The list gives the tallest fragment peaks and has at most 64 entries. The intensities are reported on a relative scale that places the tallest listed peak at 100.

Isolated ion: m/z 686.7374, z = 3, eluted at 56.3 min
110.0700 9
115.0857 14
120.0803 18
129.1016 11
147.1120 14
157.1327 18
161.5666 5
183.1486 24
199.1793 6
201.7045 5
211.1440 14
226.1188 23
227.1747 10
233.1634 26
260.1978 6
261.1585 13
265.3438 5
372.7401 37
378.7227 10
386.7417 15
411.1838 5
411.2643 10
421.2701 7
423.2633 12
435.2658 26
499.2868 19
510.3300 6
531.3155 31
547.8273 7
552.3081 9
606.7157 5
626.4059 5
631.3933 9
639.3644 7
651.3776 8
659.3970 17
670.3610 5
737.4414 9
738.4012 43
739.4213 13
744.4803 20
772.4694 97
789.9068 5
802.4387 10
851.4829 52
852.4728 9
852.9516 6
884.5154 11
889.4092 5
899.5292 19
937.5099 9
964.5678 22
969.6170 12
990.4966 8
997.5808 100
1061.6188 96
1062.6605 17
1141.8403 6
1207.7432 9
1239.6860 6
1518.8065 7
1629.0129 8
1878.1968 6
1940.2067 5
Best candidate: LFIRELPQPLLSVEYLK (confidence 99%)
Elemental formula: C99H160N22O25; Theoretical neutral mass: 2057.1925 Da; Bond coverage: 13 of 16; Residues whose order the peaks leave open: L1-F2, I3-E5
Fragment ions: 147.1120 -> y1; 260.1978 -> y2; 423.2633 -> y3; 552.3081 -> y4; 651.3776 -> y5; 738.4012 -> y6; 851.4829 -> y7; 964.5678 -> y8; 1061.6188 -> y9; 531.3155 -> y9++; 899.5292 -> y15++; 261.1585 -> b2; 659.3970 -> b5; 772.4694 -> b6; 386.7417 -> b6++; 435.2658 -> b7++; 997.5808 -> b8; 499.2868 -> b8++; 547.8273 -> b9++; 1207.7432 -> b10; 129.1016 -> y1-H2O; 233.1634 -> a2; 631.3933 -> a5; 744.4803 -> a6; 183.1486 -> internal LP-CO; 199.1793 -> internal LL-CO; 211.1440 -> internal LP; 226.1188 -> internal PQ; 227.1747 -> internal LL; 510.3300 -> internal PLLSV; 120.0803 -> imm(F)

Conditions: The sample was obtained from Homo sapiens. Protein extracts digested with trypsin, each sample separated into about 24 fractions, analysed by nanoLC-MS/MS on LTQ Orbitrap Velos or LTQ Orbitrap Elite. Proteolytic enzyme: trypsin. Note that fragmentation was by HCD.